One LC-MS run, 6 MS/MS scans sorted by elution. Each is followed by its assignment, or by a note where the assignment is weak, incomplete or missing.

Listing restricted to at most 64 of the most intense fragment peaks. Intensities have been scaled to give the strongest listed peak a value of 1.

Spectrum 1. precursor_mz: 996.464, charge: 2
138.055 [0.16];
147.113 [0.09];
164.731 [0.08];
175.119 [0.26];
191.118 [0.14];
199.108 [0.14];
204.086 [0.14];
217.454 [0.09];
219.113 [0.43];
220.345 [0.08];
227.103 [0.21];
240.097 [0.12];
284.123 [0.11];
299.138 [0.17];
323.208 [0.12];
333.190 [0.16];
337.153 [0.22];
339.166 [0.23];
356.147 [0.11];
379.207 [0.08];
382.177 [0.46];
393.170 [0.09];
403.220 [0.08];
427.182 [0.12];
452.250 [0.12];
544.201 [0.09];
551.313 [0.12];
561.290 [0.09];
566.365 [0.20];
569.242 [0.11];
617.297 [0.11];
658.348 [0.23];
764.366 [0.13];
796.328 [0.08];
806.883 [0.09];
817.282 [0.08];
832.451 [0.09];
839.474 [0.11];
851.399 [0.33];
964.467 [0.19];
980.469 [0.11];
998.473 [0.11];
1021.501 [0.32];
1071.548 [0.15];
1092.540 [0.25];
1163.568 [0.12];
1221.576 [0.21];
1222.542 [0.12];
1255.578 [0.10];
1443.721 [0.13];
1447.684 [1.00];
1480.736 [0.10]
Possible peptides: no reliable match
Neutral mass: 1990.913 Da

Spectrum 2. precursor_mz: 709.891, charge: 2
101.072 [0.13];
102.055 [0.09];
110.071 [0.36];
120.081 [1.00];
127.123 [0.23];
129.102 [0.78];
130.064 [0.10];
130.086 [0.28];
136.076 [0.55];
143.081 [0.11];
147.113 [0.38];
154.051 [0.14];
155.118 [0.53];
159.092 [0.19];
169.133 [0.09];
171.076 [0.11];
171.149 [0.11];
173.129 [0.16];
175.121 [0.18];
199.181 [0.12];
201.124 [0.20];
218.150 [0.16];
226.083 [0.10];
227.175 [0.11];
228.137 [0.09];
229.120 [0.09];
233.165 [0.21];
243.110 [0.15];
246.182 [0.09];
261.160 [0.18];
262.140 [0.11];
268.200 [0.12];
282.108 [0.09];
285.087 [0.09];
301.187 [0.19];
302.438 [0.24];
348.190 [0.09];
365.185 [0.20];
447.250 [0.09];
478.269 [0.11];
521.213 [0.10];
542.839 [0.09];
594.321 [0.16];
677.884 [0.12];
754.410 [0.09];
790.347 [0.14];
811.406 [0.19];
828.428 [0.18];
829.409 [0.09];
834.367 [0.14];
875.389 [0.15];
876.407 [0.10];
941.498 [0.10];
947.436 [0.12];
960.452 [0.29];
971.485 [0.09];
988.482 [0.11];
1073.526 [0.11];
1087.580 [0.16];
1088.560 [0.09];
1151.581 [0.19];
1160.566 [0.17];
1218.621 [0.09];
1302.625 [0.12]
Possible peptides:
1. (+26)-KLSFYYLIM(ox)AK	high, 85%
Calculated monoisotopic mass: 1417.7679 Da
Matched intensity: 49%
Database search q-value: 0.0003
Organism: Homo sapiens
Neutral mass: 1417.767 Da
Fragment ions:
101.072 [0.13] "n/a";
102.055 [0.09] "n/a";
110.071 [0.36] "n/a";
120.081 [1.00] "imm F";
127.123 [0.23] "a1";
129.102 [0.78] "y1-H2O";
130.064 [0.10] "n/a";
130.086 [0.28] "y1-NH3";
136.076 [0.55] "imm Y";
143.081 [0.11] "n/a";
147.113 [0.38] "y1";
154.051 [0.14] "n/a";
155.118 [0.53] "b1";
159.092 [0.19] "n/a";
169.133 [0.09] "n/a";
171.076 [0.11] "n/a";
171.149 [0.11] "n/a";
173.129 [0.16] "n/a";
175.121 [0.18] "n/a";
199.181 [0.12] "n/a";
201.124 [0.20] "y2-NH3";
218.150 [0.16] "y2";
226.083 [0.10] "n/a";
227.175 [0.11] "n/a";
228.137 [0.09] "n/a";
229.120 [0.09] "n/a";
233.165 [0.21] "n/a";
243.110 [0.15] "n/a";
246.182 [0.09] "n/a";
261.160 [0.18] "n/a";
262.140 [0.11] "n/a";
268.200 [0.12] "b2";
282.108 [0.09] "n/a";
285.087 [0.09] "n/a";
301.187 [0.19] "y3-CH4SO";
302.438 [0.24] "n/a";
348.190 [0.09] "int LSF";
365.185 [0.20] "y3";
447.250 [0.09] "n/a";
478.269 [0.11] "y4";
521.213 [0.10] "n/a";
542.839 [0.09] "n/a";
594.321 [0.16] "n/a";
677.884 [0.12] "n/a";
754.410 [0.09] "y6";
790.347 [0.14] "n/a";
811.406 [0.19] "b6-NH3";
828.428 [0.18] "b6";
829.409 [0.09] "n/a";
834.367 [0.14] "n/a";
875.389 [0.15] "n/a";
876.407 [0.10] "n/a";
941.498 [0.10] "n/a";
947.436 [0.12] "n/a";
960.452 [0.29] "n/a";
971.485 [0.09] "n/a";
988.482 [0.11] "n/a";
1073.526 [0.11] "n/a";
1087.580 [0.16] "y9-CH4SO";
1088.560 [0.09] "n/a";
1151.581 [0.19] "y9";
1160.566 [0.17] "n/a";
1218.621 [0.09] "n/a";
1302.625 [0.12] "n/a"

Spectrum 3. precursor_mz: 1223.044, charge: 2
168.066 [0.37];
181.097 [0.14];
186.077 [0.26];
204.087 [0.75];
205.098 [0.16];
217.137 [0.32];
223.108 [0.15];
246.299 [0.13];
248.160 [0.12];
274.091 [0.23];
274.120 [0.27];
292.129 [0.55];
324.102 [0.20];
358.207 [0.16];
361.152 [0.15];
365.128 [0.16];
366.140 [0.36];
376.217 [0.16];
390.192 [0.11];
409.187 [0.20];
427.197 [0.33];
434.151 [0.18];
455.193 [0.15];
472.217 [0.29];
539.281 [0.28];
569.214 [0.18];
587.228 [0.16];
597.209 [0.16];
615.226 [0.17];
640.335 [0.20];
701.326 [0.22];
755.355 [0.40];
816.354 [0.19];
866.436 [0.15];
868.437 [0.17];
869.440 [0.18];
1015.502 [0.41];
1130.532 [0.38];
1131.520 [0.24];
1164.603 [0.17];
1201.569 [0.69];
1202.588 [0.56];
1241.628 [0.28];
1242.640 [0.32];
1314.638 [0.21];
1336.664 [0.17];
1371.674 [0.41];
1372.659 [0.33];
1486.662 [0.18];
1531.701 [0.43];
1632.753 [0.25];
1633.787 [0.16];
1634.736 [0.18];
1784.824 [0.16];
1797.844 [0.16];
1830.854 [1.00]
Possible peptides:
1. FGSYC(cam)PTTC(cam)GIADFLS(fo)TYQTK	high, 85%
Calculated monoisotopic mass: 2444.0664 Da
Matched intensity: 49%
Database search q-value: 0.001
Organism: Homo sapiens
Neutral mass: 2444.073 Da
Fragment ions:
168.066 [0.37] "n/a";
181.097 [0.14] "n/a";
186.077 [0.26] "n/a";
204.087 [0.75] "n/a";
205.098 [0.16] "b2";
217.137 [0.32] "n/a";
223.108 [0.15] "n/a";
246.299 [0.13] "n/a";
248.160 [0.12] "y2";
274.091 [0.23] "n/a";
274.120 [0.27] "b3-H2O";
292.129 [0.55] "b3";
324.102 [0.20] "int YC(cam)";
358.207 [0.16] "y3-H2O";
361.152 [0.15] "n/a";
365.128 [0.16] "n/a";
366.140 [0.36] "n/a";
376.217 [0.16] "y3";
390.192 [0.11] "n/a";
409.187 [0.20] "n/a";
427.197 [0.33] "a4";
434.151 [0.18] "n/a";
455.193 [0.15] "b4";
472.217 [0.29] "n/a";
539.281 [0.28] "y4";
569.214 [0.18] "n/a";
587.228 [0.16] "a5";
597.209 [0.16] "b5-H2O";
615.226 [0.17] "b5";
640.335 [0.20] "y5";
701.326 [0.22] "n/a";
755.355 [0.40] "y6";
816.354 [0.19] "n/a";
866.436 [0.15] "n/a";
868.437 [0.17] "y7";
869.440 [0.18] "y7 M+1";
1015.502 [0.41] "y8";
1130.532 [0.38] "y9";
1131.520 [0.24] "n/a";
1164.603 [0.17] "n/a";
1201.569 [0.69] "y10";
1202.588 [0.56] "n/a";
1241.628 [0.28] "n/a";
1242.640 [0.32] "n/a";
1314.638 [0.21] "n/a";
1336.664 [0.17] "n/a";
1371.674 [0.41] "y12";
1372.659 [0.33] "n/a";
1486.662 [0.18] "n/a";
1531.701 [0.43] "y13";
1632.753 [0.25] "y14";
1633.787 [0.16] "n/a";
1634.736 [0.18] "n/a";
1784.824 [0.16] "n/a";
1797.844 [0.16] "n/a";
1830.854 [1.00] "y16"

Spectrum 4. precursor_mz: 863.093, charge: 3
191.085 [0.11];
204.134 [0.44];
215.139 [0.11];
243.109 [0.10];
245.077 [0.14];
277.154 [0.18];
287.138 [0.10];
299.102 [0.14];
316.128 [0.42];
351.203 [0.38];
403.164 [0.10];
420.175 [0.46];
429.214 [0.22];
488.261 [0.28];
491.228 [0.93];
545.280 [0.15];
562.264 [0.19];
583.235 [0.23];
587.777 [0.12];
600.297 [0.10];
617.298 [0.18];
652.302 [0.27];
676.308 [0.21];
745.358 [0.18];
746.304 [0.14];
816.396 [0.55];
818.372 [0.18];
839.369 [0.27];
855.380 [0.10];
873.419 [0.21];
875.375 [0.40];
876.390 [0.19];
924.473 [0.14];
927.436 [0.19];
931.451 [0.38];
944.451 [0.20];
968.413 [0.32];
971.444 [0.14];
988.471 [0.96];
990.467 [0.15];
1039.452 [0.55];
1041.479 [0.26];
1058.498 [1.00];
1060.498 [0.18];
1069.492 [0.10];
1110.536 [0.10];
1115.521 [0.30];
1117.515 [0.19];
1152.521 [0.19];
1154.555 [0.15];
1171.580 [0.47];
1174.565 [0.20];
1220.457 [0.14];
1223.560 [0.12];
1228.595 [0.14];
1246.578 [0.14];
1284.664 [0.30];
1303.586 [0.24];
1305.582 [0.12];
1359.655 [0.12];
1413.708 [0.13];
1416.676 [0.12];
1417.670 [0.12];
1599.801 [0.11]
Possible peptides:
1. SMGGK(cam)EDLIWELLNQAQEHFGK	low, 45%
2. SMGGKE(cam)DLIWELLNQAQEHFGK	very low, 10%
3. SMGGKED(cam)LIWELLNQAQEHFGK	very low, 5%
4. SM(cam)GGKEDLIWELLNQAQEHFGK	very low, 5%
Neutral mass: 2586.257 Da
Fragment ions, taking the likeliest candidate:
191.085 [0.11] "a2";
204.134 [0.44] "y2";
215.139 [0.11] "n/a";
243.109 [0.10] "int NQ";
245.077 [0.14] "int ED";
277.154 [0.18] "n/a";
287.138 [0.10] "n/a";
299.102 [0.14] "n/a";
316.128 [0.42] "int WE";
351.203 [0.38] "y3";
403.164 [0.10] "n/a";
420.175 [0.46] "n/a";
429.214 [0.22] "int IWE";
488.261 [0.28] "y4";
491.228 [0.93] "n/a";
545.280 [0.15] "n/a";
562.264 [0.19] "n/a";
583.235 [0.23] "n/a";
587.777 [0.12] "b10++";
600.297 [0.10] "n/a";
617.298 [0.18] "y5";
652.302 [0.27] "b11++";
676.308 [0.21] "n/a";
745.358 [0.18] "y6";
746.304 [0.14] "n/a";
816.396 [0.55] "y7";
818.372 [0.18] "n/a";
839.369 [0.27] "n/a";
855.380 [0.10] "n/a";
873.419 [0.21] "n/a";
875.375 [0.40] "b8";
876.390 [0.19] "n/a";
924.473 [0.14] "n/a";
927.436 [0.19] "y8-NH3";
931.451 [0.38] "n/a";
944.451 [0.20] "y8";
968.413 [0.32] "n/a";
971.444 [0.14] "b9-NH3";
988.471 [0.96] "b9";
990.467 [0.15] "n/a";
1039.452 [0.55] "n/a";
1041.479 [0.26] "y9-NH3";
1058.498 [1.00] "y9";
1060.498 [0.18] "n/a";
1069.492 [0.10] "n/a";
1110.536 [0.10] "b19-NH3++";
1115.521 [0.30] "n/a";
1117.515 [0.19] "n/a";
1152.521 [0.19] "n/a";
1154.555 [0.15] "y10-NH3";
1171.580 [0.47] "y10";
1174.565 [0.20] "b10";
1220.457 [0.14] "n/a";
1223.560 [0.12] "n/a";
1228.595 [0.14] "n/a";
1246.578 [0.14] "n/a";
1284.664 [0.30] "y11";
1303.586 [0.24] "b11";
1305.582 [0.12] "n/a";
1359.655 [0.12] "n/a";
1413.708 [0.13] "y12";
1416.676 [0.12] "b12";
1417.670 [0.12] "b12 M+1";
1599.801 [0.11] "y13"

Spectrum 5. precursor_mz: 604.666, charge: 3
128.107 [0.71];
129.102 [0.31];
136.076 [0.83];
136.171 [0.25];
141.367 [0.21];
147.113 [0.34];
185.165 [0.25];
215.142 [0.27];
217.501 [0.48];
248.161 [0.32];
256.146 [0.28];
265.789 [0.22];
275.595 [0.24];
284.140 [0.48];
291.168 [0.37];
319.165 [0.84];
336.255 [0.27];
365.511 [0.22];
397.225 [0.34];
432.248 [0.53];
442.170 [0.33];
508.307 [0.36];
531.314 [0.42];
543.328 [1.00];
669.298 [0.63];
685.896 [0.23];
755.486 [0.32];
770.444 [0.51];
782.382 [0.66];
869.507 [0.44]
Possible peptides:
1. (ac)-DFHINLFQVLPWLK	very low, 35%
Neutral mass: 1810.976 Da
Fragment ions:
128.107 [0.71] "n/a";
129.102 [0.31] "y1-H2O";
136.076 [0.83] "n/a";
136.171 [0.25] "n/a";
141.367 [0.21] "n/a";
147.113 [0.34] "y1";
185.165 [0.25] "n/a";
215.142 [0.27] "n/a";
217.501 [0.48] "n/a";
248.161 [0.32] "n/a";
256.146 [0.28] "n/a";
265.789 [0.22] "n/a";
275.595 [0.24] "n/a";
284.140 [0.48] "n/a";
291.168 [0.37] "n/a";
319.165 [0.84] "n/a";
336.255 [0.27] "n/a";
365.511 [0.22] "n/a";
397.225 [0.34] "int LPW";
432.248 [0.53] "n/a";
442.170 [0.33] "b3";
508.307 [0.36] "n/a";
531.314 [0.42] "n/a";
543.328 [1.00] "y4";
669.298 [0.63] "b5";
685.896 [0.23] "n/a";
755.486 [0.32] "y6";
770.444 [0.51] "n/a";
782.382 [0.66] "b6";
869.507 [0.44] "n/a"

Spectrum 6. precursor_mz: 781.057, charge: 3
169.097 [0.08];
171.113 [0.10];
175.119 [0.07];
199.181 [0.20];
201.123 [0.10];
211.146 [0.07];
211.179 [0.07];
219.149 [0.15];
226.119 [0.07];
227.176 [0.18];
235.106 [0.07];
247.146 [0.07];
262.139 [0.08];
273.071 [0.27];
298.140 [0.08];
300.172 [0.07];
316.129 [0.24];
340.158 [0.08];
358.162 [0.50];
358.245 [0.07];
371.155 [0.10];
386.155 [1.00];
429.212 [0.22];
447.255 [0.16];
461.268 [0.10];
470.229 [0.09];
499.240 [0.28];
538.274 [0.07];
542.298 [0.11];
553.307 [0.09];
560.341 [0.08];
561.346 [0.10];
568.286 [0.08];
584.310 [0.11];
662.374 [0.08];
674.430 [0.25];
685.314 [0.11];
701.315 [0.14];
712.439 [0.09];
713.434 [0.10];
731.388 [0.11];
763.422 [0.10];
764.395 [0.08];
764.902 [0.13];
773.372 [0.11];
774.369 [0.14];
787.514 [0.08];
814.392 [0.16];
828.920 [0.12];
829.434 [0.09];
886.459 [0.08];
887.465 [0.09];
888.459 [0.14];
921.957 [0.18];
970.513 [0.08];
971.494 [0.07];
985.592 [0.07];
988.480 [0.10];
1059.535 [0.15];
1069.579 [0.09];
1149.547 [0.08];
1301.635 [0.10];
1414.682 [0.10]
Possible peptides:
1. (fo)-EDLIWELLNQAQEHFGKDK	high, 90%
Calculated monoisotopic mass: 2340.1386 Da
Matched intensity: 44%
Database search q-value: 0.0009
Organism: Homo sapiens
Neutral mass: 2340.149 Da
Fragment ions:
169.097 [0.08] "n/a";
171.113 [0.10] "n/a";
175.119 [0.07] "n/a";
199.181 [0.20] "n/a";
201.123 [0.10] "n/a";
211.146 [0.07] "n/a";
211.179 [0.07] "n/a";
219.149 [0.15] "n/a";
226.119 [0.07] "n/a";
227.176 [0.18] "n/a";
235.106 [0.07] "n/a";
247.146 [0.07] "n/a";
262.139 [0.08] "y2";
273.071 [0.27] "b2";
298.140 [0.08] "n/a";
300.172 [0.07] "n/a";
316.129 [0.24] "n/a";
340.158 [0.08] "n/a";
358.162 [0.50] "a3";
358.245 [0.07] "n/a";
371.155 [0.10] "n/a";
386.155 [1.00] "b3";
429.212 [0.22] "int IWE";
447.255 [0.16] "y4";
461.268 [0.10] "n/a";
470.229 [0.09] "n/a";
499.240 [0.28] "b4";
538.274 [0.07] "n/a";
542.298 [0.11] "int LIWE";
553.307 [0.09] "n/a";
560.341 [0.08] "n/a";
561.346 [0.10] "n/a";
568.286 [0.08] "n/a";
584.310 [0.11] "n/a";
662.374 [0.08] "n/a";
674.430 [0.25] "n/a";
685.314 [0.11] "b5";
701.315 [0.14] "n/a";
712.439 [0.09] "n/a";
713.434 [0.10] "n/a";
731.388 [0.11] "y6";
763.422 [0.10] "n/a";
764.395 [0.08] "y13++";
764.902 [0.13] "y13++ M+1";
773.372 [0.11] "n/a";
774.369 [0.14] "n/a";
787.514 [0.08] "n/a";
814.392 [0.16] "n/a";
828.920 [0.12] "y14++";
829.434 [0.09] "n/a";
886.459 [0.08] "n/a";
887.465 [0.09] "n/a";
888.459 [0.14] "n/a";
921.957 [0.18] "y15++";
970.513 [0.08] "n/a";
971.494 [0.07] "n/a";
985.592 [0.07] "n/a";
988.480 [0.10] "y8";
1059.535 [0.15] "y9";
1069.579 [0.09] "n/a";
1149.547 [0.08] "n/a";
1301.635 [0.10] "y11";
1414.682 [0.10] "n/a"

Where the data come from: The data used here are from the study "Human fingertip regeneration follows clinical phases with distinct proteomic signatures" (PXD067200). The sample under study is from Homo sapiens. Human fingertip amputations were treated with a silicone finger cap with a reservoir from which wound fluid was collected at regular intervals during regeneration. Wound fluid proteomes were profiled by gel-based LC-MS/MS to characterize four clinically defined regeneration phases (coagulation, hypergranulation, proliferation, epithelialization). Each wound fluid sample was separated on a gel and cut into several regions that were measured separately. Wound fluid proteins separated by gel; gel regions excised, reduced, alkylated, in-gel trypsin digested; retention time peptide standards spiked; nano-LC with trap column, 90 min gradient; Q Exactive HF data-dependent acquisition, label-free. Recorded for this sample: material: wound fluid; clinical group: fingertip amputation wound; treatment: silicone finger cap. Protease: trypsin. Spectra from Q Exactive HF.